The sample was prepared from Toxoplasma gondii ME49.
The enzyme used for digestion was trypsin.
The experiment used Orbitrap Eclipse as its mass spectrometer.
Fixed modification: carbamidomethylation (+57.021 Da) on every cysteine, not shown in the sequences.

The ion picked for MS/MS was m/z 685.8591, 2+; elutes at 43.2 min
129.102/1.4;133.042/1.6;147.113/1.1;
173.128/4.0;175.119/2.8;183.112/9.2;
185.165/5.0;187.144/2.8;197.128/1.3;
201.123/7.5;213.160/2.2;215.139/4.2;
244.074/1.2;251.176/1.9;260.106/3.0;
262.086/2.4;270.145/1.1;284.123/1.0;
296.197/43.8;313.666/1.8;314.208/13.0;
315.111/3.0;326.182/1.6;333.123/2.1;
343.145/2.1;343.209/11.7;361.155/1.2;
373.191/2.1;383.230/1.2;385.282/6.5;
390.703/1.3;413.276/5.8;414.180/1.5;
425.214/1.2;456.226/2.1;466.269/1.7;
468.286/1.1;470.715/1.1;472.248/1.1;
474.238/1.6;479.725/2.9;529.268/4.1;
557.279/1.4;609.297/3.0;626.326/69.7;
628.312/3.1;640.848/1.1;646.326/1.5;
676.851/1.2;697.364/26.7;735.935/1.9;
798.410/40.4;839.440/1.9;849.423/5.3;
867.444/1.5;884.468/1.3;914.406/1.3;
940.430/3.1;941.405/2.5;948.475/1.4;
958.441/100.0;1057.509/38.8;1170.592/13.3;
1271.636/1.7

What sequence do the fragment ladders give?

Precursor m/z 685.8591 at 2+ works out to 1369.704 Da neutral mass.

y ions, from the C-terminus, starting at water plus a proton (19.018):
y1 175.119: +156.101 = R
y3 343.209: +168.090 = possibly A + P (order not shown)
y4 472.248: +129.039 = E
y5 529.268: +57.020 = G
y6 626.326: +97.058 = P
y7 697.364: +71.038 = A
y8 798.410: +101.046 = T
y9 958.441: +160.031 = C(+57.02)
y10 1057.509: +99.068 = V
y11 1170.592: +113.083 = L/I
y12 1271.636: +101.044 = T
Gap from the last y ion to MH+: 99.07 = V

Reading the b ions from the N-terminus, with a proton (1.007) as the start:
b2 201.123: +200.116 = possibly L/I + S, or T + V (order not shown)
b3 314.208: +113.085 = L/I
b4 413.276: +99.068 = V

What the steps support is VTLVCTAPGE[gap 168.090]R; they leave the rest open. Mass does not tell L from I, so L stands for either.

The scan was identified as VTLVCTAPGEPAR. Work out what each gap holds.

- PA: calculated 168.090, observed 168.090
Its calculated mass is 1369.702 Da, and the precursor gives 1369.704.

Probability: 99%
Ion assignments:
958.441	y9+
626.326	y6+
296.197	b3-H2O+
798.410	y8+
1057.509	y10+
697.364	y7+
1170.592	y11+
314.208	b3+
343.209	y3+
183.112	b2-H2O+
201.123	b2+
385.282	a4+
413.276	b4+
185.165	int LV-CO
215.139	int TL
529.268	y5+
173.128	a2+
940.430	y9-H2O+
609.297	y6-NH3+
260.106	int VC
315.111	int CTA-H2O
479.725	y9++
175.119	y1+
187.144	int TL-CO
262.086	int CT
213.160	int LV
333.123	int CTA
373.191	int LVC
343.145	int VCT-H2O
313.666	y6++
1271.636	y12+
474.238	int TLVC
133.042	Imm-C(cam)
326.182	y3-NH3+
390.703	y8-H2O++
197.128	int TL-H2O
361.155	int VCT
676.851	precursor-H2O++
244.074	int CT-H2O
472.248	y4+
270.145	int TAP
470.715	y9-H2O++
284.123	int PGE